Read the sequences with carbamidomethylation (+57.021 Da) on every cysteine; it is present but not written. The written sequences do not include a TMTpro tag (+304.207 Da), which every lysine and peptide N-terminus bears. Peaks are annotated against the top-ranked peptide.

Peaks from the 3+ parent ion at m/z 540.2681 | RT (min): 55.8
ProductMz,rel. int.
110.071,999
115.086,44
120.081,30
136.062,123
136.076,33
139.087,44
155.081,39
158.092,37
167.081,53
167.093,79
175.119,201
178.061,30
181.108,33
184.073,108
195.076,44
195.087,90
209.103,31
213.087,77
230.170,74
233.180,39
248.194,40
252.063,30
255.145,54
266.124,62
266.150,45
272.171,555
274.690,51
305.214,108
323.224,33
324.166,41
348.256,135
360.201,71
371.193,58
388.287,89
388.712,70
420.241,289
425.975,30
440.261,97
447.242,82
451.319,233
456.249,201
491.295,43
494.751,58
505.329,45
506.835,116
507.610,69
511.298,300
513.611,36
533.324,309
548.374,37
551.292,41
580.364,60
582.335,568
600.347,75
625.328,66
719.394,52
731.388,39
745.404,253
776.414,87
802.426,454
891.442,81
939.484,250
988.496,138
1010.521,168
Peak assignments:
| m/z | ion |
|---|---|
| 175.119 | y1 +R |
| 272.171 | y2 +P |
| 420.241 | b1 +D |
| 533.324 | b2 +L |
| 745.404 | b4 +PD |
| 802.426 | b5 +G |
| 939.484 | b6 +H |
| 1010.521 | b7 +A |
| 158.092 | y1-NH3 |
| 255.145 | y2-NH3 |
| 440.261 | y4-H3PO4 |
| 511.298 | y5-H3PO4 |
| 582.335 | y6-H3PO4 |
| 719.394 | y7-H3PO4 |
| 360.201 | y7-H3PO4^2+ |
| 776.414 | y8-H3PO4 |
| 388.712 | y8-H3PO4^2+ |
| 891.442 | y9-H3PO4 |
| 988.496 | y10-H3PO4 |
| 494.751 | y10-H3PO4^2+ |
| 551.292 | y11-H3PO4^2+ |
| 625.328 | b10-H3PO4^2+ |
| 505.329 | a2 |
| 507.610 | prec-H3PO4^3+ |
| 167.093 | int GH-CO |
| 181.108 | int HA-CO |
| 195.087 | int GH |
| 209.103 | int HA |
| 213.087 | int PD |
| 266.124 | int GHA |
| 110.071 | H immonium |
| 305.214 | whole tag |
Best candidate: DLPDGHAAVS[Phospho]PR
How sure: 99%
PTMs: phosphorylation on S10; Chemical formula: C60[13C]7H109N18[15N]2O24P; Bonds covered: 8 of 11; Protein: Calmodulin regulated spectrin-associated protein family, member 3 (Camsap3, A0A8I6AHT4); Location: 353-364; Species: Rattus norvegicus; Neutral mass: 1617.782 Da

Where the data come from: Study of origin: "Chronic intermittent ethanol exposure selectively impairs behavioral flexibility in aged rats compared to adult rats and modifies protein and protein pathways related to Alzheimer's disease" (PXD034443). Sample origin: Rattus norvegicus. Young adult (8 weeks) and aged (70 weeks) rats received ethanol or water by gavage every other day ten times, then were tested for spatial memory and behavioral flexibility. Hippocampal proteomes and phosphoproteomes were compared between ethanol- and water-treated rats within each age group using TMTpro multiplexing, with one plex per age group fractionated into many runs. Sample details: material: hippocampus; time: aged (70 weeks old at start); extract: phosphopeptide enrichment; tmt mix: ethanol gavage and water gavage rats; fraction: 4. The proteins had been digested by trypsin. Measurements were performed with Q Exactive HF as the instrument.